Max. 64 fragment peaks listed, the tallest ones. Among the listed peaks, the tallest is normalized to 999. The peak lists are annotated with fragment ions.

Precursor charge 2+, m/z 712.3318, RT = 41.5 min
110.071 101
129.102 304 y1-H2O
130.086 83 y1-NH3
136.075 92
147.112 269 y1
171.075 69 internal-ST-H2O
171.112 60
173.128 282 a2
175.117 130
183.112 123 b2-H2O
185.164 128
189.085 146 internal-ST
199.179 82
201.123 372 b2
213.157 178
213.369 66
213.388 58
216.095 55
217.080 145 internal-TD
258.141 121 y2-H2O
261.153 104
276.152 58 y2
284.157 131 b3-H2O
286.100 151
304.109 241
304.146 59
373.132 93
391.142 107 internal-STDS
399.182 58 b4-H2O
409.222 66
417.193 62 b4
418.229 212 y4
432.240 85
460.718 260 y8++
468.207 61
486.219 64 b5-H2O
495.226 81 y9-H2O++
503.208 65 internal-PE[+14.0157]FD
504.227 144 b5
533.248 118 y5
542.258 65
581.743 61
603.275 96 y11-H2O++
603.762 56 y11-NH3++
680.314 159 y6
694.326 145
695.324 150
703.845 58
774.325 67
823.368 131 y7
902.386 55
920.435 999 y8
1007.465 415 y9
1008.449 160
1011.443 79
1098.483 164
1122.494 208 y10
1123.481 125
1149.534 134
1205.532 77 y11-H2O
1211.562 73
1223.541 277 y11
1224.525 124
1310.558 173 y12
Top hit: ISTDSPE[+14.0157]FDAAEK (prob. 0.85); or something else (prob. 0.15)
Chemical formula: C61H94N14O25
Share of listed intensity explained: 64%
Bonds covered: 11 of 12
Precursor neutral mass: 1422.649 Da
Order taken from the database: none

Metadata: The sample was sourced from Maribacter sp. MAR_2009_72. Conditions of this sample: strain: MAR_2009_72 (DSM 29384); material: cells; medium: HaHa_100V with 0.3 g/L casamino acids; treatment: galactose; dose: 2 g/L; time: harvest at OD600 0.25. Digested with trypsin. Tandem mass spectra were obtained on Q Exactive HF by means of HCD fragmentation.